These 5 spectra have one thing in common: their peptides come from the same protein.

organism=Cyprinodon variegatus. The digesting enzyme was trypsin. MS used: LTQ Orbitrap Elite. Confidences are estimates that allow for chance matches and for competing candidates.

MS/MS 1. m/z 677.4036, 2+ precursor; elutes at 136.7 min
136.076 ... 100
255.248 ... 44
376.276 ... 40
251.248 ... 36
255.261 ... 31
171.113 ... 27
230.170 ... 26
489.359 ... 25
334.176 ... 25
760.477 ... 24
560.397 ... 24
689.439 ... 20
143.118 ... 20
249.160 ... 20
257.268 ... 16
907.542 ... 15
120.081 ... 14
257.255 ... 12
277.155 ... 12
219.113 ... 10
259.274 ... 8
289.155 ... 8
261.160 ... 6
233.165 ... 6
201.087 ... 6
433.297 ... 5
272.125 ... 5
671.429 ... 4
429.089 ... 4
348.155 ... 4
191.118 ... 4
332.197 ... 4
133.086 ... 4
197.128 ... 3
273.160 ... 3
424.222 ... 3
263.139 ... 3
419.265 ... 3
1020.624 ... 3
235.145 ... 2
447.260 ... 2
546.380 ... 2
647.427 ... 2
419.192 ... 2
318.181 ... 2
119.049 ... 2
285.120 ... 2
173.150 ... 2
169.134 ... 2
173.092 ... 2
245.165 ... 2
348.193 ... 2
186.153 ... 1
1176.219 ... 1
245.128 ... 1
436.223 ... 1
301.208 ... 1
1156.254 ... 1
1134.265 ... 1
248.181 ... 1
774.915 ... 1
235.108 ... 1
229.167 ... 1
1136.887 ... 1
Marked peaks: 376.276: y1 +K(+229.16), 489.359: y2 +L, 560.397: y3 +A, 689.439: y4 +E, 760.477: y5 +A, 907.542: y6 +F, 1020.624: y7 +L, 171.113: b2 +AV, 334.176: b3 +Y, 447.260: b4 +L, 671.429: y4-H2O, 143.118: a2, 419.265: a4, 173.092: int. AE-CO, 191.118: int. FA-CO, 201.087: int. AE, 219.113: int. FA, 233.165: int. LF-CO, 235.145: int. VY-CO, 249.160: int. YL-CO, 261.160: int. LF, 263.139: int. VY, 272.125: int. AEA, 277.155: int. YL, 332.197: int. LFA, 348.155: int. FAE, 419.192: int. FAEA, 424.222: int. YLF, 120.081: Imm-F, 136.076: Imm-Y, 230.170: whole tag
Leading candidate: AVYLFAEALK(+229.16)
Estimated confidence: 99%

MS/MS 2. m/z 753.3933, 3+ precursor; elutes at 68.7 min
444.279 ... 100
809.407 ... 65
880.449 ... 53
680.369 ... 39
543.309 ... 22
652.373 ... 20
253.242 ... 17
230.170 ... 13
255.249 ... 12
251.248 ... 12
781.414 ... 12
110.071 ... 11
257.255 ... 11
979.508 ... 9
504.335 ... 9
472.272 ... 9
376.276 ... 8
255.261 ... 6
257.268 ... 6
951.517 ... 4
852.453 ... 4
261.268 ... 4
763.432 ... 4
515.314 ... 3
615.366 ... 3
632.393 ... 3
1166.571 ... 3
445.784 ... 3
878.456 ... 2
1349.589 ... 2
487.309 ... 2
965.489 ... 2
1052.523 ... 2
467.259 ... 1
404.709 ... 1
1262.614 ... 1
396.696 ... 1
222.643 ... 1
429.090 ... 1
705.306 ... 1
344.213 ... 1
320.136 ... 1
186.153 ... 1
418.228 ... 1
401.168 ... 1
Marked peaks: 376.276: y1 +K(+229.16), 504.335: y2 +Q, 632.393: y3 +Q, 763.432: y4 +M, 878.456: y5 +D, 965.489: y6 +S, 1052.523: y7 +S, 1166.571: y8 +N, 344.213: b1 +(+229.16)-N, 472.272: b2 +Q, 543.309: b3 +A, 680.369: b4 +H, 809.407: b5 +E, 880.449: b6 +A, 979.508: b7 +V, 487.309: y2-NH3, 615.366: y3-NH3, 1262.614: y9-NH3, 396.696: b5-NH3 2+, 444.279: a2, 515.314: a3, 652.373: a4, 781.414: a5, 852.453: a6, 951.517: a7, 110.071: Imm-H, 230.170: whole tag
Leading candidate: (+229.16)-NQAHEAVLNSSDMQQK(+229.16)
Estimated confidence: 99%

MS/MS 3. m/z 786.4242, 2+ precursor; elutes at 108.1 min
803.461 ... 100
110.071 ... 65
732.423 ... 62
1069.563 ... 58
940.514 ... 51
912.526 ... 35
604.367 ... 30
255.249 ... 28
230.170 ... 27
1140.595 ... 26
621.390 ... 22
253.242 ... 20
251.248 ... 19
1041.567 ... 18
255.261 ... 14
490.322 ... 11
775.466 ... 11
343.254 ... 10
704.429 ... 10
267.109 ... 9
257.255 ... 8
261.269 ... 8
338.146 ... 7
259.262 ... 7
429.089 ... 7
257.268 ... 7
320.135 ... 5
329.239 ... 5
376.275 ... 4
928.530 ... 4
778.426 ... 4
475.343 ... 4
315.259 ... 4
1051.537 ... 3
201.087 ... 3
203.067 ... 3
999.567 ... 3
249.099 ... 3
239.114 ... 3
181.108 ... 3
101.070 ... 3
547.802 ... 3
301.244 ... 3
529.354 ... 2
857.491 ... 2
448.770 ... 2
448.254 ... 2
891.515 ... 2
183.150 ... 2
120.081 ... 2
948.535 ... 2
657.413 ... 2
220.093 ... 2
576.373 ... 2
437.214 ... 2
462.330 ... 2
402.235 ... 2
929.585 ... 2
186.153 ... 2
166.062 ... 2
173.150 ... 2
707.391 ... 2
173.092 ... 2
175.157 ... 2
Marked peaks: 220.093: y2 +NS, 343.254: b1 +(+229.16)-L, 490.322: b2 +F, 604.367: b3 +N, 732.423: b4 +Q, 803.461: b5 +A, 940.514: b6 +H, 1069.563: b7 +E, 1140.595: b8 +A, 203.067: y2-NH3, 315.259: a1, 462.330: a2, 576.373: a3, 704.429: a4, 775.466: a5, 912.526: a6, 1041.567: a7, 173.092: int. EA-CO, 201.087: int. EA, 239.114: int. HE-CO, 249.099: int. HE-H2O, 267.109: int. HE, 320.135: int. AHE-H2O, 338.146: int. AHE, 437.214: int. HEAV, 101.070: Imm-Q, 110.071: Imm-H, 120.081: Imm-F, 230.170: whole tag
Leading candidate: (+229.16)-LFNQAHEAVLNS
Estimated confidence: 99%

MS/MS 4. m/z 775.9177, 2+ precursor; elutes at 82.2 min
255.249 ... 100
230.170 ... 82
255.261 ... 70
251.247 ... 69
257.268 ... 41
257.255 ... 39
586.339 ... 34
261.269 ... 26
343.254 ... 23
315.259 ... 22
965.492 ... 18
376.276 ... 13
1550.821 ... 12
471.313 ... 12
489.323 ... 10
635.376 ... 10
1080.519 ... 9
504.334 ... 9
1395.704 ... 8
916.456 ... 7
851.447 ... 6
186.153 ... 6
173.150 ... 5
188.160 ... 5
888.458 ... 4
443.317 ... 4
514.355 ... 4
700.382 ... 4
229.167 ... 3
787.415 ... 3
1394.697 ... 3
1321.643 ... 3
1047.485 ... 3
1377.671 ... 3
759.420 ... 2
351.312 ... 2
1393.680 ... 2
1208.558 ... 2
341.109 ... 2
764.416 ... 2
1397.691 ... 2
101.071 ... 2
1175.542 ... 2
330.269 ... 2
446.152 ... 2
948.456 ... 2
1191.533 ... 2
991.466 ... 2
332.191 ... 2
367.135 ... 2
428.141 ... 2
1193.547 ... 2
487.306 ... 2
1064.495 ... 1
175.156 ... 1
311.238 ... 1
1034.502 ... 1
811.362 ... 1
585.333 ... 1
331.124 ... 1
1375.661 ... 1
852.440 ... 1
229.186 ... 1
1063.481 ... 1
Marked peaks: 376.276: y1 +K(+229.16), 504.334: y2 +Q, 635.376: y3 +M, 764.416: y4 +E, 851.447: y5 +S, 965.492: y6 +N, 1080.519: y7 +N(+0.98), 343.254: b1 +(+229.16)-L, 471.313: b2 +Q, 586.339: b3 +N(+0.98), 700.382: b4 +N, 787.415: b5 +S, 916.456: b6 +E, 487.306: y2-NH3, 315.259: a1, 443.317: a2, 759.420: a5, 888.458: a6, 1550.821: precursor, 331.124: int. NSE, 446.152: int. N(+0.98)NSE, 101.071: Imm-Q, 230.170: whole tag
Leading candidate: (+229.16)-LQN(+0.98)NSEMQK(+229.16)
Estimated confidence: 99%

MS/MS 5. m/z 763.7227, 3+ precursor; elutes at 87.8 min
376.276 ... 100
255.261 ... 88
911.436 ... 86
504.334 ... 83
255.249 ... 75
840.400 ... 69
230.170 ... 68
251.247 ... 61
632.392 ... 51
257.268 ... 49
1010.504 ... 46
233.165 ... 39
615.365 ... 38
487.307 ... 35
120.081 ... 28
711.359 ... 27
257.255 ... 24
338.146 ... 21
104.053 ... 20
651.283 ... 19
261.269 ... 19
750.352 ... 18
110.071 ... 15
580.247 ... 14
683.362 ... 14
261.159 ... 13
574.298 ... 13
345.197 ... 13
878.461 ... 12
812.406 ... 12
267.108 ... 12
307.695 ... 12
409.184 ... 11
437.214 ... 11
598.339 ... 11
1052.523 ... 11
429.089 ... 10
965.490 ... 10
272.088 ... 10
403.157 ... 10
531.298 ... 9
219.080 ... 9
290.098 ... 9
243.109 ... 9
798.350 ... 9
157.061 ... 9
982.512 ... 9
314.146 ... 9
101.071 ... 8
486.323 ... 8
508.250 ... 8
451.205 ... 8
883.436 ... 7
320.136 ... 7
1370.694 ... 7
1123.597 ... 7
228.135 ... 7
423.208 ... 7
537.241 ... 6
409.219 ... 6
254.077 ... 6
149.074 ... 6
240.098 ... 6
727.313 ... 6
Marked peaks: 376.276: y1 +K(+229.16), 504.334: y2 +Q, 632.392: y3 +Q, 878.461: y5 +DM, 965.490: y6 +S, 1052.523: y7 +S, 261.159: b2 +LF, 574.298: b5 +NQA, 711.359: b6 +H, 840.400: b7 +E, 911.436: b8 +A, 1010.504: b9 +V, 1123.597: b10 +L, 486.323: y2-H2O, 487.307: y2-NH3, 615.365: y3-NH3, 233.165: a2, 683.362: a6, 812.406: a7, 883.436: a8, 982.512: a9, 228.135: int. LN, 243.109: int. NQ, 267.108: int. HE, 272.088: int. SSD-H2O, 290.098: int. SSD, 314.146: int. NQA, 320.136: int. AHE-H2O, 338.146: int. AHE, 409.184: int. AHEA, 437.214: int. HEAV, 451.205: int. NQAH, 101.071: Imm-Q, 104.053: Imm-M, 110.071: Imm-H, 120.081: Imm-F, 230.170: whole tag
Leading candidate: LFNQAHEAVLNSSDMQQK(+229.16)
Estimated confidence: 99%

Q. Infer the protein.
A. glutathione transferase (A0A3Q2FE54).

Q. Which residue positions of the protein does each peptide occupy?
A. AVYLFAEALK (15-24), LFNQAHEAVLNS (205-216), LFNQAHEAVLNSSDMQQK (205-222), NQAHEAVLNSSDMQQK (207-222), LQNNSEMQK (223-231).

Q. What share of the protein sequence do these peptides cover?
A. The peptides include 37 of the 241 residues of the protein (15%).